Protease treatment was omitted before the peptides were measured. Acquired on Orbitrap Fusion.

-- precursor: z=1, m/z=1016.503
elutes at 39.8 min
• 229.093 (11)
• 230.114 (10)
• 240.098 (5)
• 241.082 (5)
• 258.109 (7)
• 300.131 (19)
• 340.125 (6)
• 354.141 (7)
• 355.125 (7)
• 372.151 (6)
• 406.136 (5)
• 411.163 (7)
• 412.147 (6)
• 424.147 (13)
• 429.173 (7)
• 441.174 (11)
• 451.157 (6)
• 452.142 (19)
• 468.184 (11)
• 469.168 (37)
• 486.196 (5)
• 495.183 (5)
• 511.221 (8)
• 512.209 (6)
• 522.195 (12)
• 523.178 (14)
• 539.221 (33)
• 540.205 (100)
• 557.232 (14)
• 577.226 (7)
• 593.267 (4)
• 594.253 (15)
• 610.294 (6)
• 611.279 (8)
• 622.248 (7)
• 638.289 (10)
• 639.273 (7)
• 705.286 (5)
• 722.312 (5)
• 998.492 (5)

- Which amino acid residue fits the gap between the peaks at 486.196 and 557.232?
  Gap of 71.036 observed, consistent with residue mass 71.037 for alanine (A).

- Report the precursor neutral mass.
  (m/z − 1.00728) × 1 = 1015.496 Da.

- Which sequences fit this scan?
  QENNAVTQI, 99%

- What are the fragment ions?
  540.205	b5-NH3
469.168	b4-NH3
539.221	b5-H2O
300.131	internal NNA
557.232	b5
468.184	b4-H2O
229.093	internal NN
638.289	b6-H2O
230.114	a2
429.173	internal ENNA
258.109	b2
639.273	b6-NH3
372.151	b3
486.196	b4
998.492	parent-H2O

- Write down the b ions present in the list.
  b2, b3, b4 and b5.